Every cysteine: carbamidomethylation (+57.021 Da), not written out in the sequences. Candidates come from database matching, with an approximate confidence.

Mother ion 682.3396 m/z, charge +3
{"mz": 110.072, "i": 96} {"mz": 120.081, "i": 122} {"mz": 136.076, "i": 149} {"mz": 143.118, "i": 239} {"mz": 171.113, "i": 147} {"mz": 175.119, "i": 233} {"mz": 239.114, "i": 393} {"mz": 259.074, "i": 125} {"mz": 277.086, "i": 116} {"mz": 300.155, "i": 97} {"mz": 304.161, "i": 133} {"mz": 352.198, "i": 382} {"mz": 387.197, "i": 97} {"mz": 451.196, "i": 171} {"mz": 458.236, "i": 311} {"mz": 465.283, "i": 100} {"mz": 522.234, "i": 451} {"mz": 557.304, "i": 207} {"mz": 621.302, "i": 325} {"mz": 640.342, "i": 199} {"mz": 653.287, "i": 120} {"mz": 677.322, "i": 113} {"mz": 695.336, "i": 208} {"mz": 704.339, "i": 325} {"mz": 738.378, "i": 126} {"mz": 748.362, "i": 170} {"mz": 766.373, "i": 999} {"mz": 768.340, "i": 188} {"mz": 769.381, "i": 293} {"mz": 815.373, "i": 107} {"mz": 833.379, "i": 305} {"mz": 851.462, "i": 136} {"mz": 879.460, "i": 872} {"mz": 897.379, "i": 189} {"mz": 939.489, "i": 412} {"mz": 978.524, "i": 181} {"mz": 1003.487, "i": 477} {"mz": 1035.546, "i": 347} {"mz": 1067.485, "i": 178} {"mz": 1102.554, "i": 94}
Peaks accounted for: 175.119: y1 +R | 304.161: y2 +E | 451.196: y3 +M(+15.99) | 522.234: y4 +A | 621.302: y5 +V | 768.340: y6 +M(+15.99) | 897.379: y7 +E | 1067.485: y9 +GL | 239.114: b2 +TH | 352.198: b3 +I | 465.283: b4 +I | 695.336: b6 +DD | 766.373: b7 +A | 879.460: b8 +L | 978.524: b9 +V | 1035.546: b10 +G | 387.197: y3-CH4SO | 458.236: y4-CH4SO | 557.304: y5-CH4SO | 704.339: y6-CH4SO | 833.379: y7-CH4SO | 1003.487: y9-CH4SO | 1102.554: y10-CH4SO | 677.322: b6-H2O | 748.362: b7-H2O | 738.378: a7 | 851.462: a8 | 143.118: internal GL-CO | 171.113: internal GL | 259.074: internal EM(+15.99)-H2O | 277.086: internal EM(+15.99) | 300.155: internal DAL | 110.072: imm(H)
Possible identities:
1) THIIDDALVGLEM(+15.99)VAM(+15.99)ER	0.99
Modifications: oxidation on M13 and oxidation on M16 | Elemental formula: C86H145N23O30S2 | Theoretical neutral mass: 2043.9969 Da | Matched intensity: 86% | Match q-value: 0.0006 | Organism: Spodoptera frugiperda | Precursor neutral mass: 2043.997 Da | Stretches of unproven order: T1-H2

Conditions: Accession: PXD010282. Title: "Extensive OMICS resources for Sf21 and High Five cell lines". The study covers Spodoptera frugiperda and Trichoplusia ni. The sample: strain: Sf21; material: cells; extract: tryptic peptides, high pH reversed-phase prefractionated; method: MaxQuant Andromeda peak list, HCD FTMS. Proteins were digested with trypsin. Fragment peaks have been charge-reduced to 1+ wherever their charge could be determined.